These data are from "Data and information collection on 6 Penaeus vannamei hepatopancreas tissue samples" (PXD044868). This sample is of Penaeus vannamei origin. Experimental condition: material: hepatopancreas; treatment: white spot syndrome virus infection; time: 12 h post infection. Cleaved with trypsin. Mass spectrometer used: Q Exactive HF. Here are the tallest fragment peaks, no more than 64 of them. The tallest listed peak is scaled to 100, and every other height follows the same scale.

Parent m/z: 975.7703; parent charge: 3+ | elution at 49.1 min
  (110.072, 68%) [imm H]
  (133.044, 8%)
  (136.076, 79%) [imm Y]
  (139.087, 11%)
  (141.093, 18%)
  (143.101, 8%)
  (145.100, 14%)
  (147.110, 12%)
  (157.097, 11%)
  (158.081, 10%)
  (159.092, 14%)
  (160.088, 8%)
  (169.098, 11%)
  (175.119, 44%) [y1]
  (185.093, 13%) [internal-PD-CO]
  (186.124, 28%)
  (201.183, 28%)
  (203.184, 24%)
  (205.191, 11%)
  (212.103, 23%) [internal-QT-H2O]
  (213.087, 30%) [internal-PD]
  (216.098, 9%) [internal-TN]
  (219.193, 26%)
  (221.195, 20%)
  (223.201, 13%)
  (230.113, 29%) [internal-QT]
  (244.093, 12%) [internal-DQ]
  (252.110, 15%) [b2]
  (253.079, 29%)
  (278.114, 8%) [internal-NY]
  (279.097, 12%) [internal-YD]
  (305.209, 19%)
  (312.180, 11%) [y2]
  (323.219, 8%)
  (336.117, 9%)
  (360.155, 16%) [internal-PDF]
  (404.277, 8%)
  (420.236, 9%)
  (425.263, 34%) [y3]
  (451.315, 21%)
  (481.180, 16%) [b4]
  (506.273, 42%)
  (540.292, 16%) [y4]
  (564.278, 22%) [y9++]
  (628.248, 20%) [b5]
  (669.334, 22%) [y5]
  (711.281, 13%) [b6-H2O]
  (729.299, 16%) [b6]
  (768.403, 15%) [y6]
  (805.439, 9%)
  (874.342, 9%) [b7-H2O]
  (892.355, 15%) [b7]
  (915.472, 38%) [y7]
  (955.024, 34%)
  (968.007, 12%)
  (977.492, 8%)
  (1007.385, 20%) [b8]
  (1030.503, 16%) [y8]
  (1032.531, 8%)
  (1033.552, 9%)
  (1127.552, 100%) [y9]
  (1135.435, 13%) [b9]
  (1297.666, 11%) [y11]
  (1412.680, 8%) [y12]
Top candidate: HNNDFTYDQTNYDGLPDFVEDLHR, probability 0.90
Modifications: none; Chemical formula: C128H177N35O45; Theoretical neutral mass: 2924.2638 Da; Bond coverage: 18 of 23; Protein: Putative lysosomal alpha-glucosidase-like (C7M84_015580, A0A423SQ98); Position in protein: 84-107; Organism: Penaeus vannamei; Precursor neutral mass: 2924.289 Da; Residues whose order the peaks leave open: H1-N2, N3-D4, T10-Y12, G14-L15